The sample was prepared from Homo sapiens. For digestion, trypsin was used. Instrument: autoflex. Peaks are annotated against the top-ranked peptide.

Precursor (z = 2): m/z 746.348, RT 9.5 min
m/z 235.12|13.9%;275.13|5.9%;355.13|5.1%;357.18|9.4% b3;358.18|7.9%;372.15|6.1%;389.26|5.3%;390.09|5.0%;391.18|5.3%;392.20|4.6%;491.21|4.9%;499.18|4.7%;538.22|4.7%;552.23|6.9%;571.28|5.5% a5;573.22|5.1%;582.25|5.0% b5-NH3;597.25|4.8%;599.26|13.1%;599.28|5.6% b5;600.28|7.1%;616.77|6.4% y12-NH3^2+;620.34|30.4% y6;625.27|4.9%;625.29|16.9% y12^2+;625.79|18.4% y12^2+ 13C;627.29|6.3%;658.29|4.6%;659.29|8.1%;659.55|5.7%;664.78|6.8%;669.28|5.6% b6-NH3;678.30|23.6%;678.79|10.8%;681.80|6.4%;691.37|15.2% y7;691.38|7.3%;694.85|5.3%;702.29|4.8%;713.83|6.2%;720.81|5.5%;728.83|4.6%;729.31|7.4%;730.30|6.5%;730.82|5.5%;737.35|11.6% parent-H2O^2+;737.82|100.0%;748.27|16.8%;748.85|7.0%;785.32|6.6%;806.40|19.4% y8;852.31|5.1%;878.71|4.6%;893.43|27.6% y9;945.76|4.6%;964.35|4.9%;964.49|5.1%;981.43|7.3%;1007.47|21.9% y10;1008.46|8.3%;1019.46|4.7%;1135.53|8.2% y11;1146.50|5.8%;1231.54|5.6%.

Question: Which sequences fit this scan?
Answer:
1. IENQNSDAGSSTIR [99%]